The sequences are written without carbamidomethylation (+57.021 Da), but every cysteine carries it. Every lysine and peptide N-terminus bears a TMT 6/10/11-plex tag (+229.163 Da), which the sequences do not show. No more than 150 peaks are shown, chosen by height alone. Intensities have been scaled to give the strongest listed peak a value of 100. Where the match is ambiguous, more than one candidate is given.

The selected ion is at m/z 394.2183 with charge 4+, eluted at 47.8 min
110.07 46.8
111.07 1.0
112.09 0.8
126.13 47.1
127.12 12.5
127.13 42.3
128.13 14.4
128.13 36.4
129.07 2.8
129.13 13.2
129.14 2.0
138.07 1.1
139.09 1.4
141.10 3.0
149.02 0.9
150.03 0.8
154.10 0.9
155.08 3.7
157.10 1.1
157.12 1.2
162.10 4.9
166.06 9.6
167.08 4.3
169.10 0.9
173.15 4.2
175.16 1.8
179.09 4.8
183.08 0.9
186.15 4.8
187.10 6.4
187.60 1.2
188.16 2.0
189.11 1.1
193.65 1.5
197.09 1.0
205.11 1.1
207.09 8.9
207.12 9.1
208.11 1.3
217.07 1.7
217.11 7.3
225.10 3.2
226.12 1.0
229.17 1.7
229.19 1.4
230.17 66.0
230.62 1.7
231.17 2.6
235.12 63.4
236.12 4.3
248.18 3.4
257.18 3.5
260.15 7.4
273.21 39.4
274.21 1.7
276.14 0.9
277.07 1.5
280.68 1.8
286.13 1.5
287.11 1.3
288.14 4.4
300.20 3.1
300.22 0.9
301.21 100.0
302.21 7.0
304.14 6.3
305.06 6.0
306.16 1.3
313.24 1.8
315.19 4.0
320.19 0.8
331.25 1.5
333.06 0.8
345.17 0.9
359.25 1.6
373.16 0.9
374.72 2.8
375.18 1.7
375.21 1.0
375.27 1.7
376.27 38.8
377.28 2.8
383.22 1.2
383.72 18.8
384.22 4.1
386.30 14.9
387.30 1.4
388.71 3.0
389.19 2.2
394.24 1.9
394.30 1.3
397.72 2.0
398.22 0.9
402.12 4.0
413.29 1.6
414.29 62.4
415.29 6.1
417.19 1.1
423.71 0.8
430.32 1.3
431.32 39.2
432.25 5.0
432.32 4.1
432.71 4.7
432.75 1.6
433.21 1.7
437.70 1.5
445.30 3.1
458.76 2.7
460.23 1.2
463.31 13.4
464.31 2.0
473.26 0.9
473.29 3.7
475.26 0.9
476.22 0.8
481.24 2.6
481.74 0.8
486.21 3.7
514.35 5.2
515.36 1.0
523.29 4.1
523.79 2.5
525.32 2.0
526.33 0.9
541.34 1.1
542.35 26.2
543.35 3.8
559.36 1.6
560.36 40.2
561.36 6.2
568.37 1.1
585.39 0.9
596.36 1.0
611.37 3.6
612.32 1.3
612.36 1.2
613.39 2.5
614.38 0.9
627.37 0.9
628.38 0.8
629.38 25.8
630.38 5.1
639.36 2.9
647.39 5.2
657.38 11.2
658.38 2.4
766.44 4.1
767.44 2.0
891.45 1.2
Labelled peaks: imm. H 110.07; imm. H isotope 111.07; reporter ion 126.13; reporter ion 127.12; reporter ion 127.13; reporter ion 128.13; reporter ion 128.13; reporter ion 129.13; reporter ion 129.14; int. AP-CO 141.10; int. AP 169.10; int. PH-CO 207.12; intact tag 230.17; intact tag isotope 231.17; int. PH 235.12; int. PH isotope 236.12; a1+ 273.21; a1+ isotope 274.21; int. HS(+79.97)-CO 277.07; y3++ 280.68; b1+ 301.21; b1+ isotope 302.21; int. HS(+79.97) 305.06; int. APH 306.16; y4-H3PO4++ 315.19; y1-NH3+ 359.25; y1+ 376.27; y1+ isotope 377.28; y5-H3PO4++ 383.72; y5-H3PO4++ isotope 384.22; a2+ 386.30; a2+ isotope 387.30; int. PHS(+79.97) 402.12; b2+ 414.29; b2+ isotope 415.29; y5-H2O++ 423.71; y6-H3PO4++ 432.25; y5++ 432.71; y6-H3PO4++ isotope 432.75; y5++ isotope 433.21; y2-H2O+ 445.30; b7-H3PO4++ 458.76; y2+ 463.31; y2+ isotope 464.31; y6++ 481.24; y6++ isotope 481.74; a3+ 514.35; a3+ isotope 515.36; b3-NH3+ 525.32; b3-NH3+ isotope 526.33; b3+ 542.35; b3+ isotope 543.35; y3+ 560.36; y3+ isotope 561.36; a4+ 585.39; b4-NH3+ 596.36; b4+ 613.39; y4-H3PO4+ 629.38; y4-H3PO4+ isotope 630.38; y5-H3PO4+ 766.44; y5-H3PO4+ isotope 767.44
First choice: ALQAPHS(+79.97)PSK (99%)
Modifications: phosphorylation on S7
Calculated monoisotopic mass: 1572.8431 Da
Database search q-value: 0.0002
Protein: Pre-B-cell leukemia transcription factor-interacting protein 1 (PBXIP1, Q96AQ6)
Location: 37-46
Taxon: Homo sapiens

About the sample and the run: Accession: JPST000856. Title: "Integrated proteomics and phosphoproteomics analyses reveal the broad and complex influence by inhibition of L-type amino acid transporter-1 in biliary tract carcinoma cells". Organism(s): Homo sapiens. Recorded for this sample: strain: HuCCT1; material: biliary tract cancer cells; extract: IMAC phosphopeptide enrichment. The protein sample was treated with trypsin for digestion. Data acquired on Q Exactive.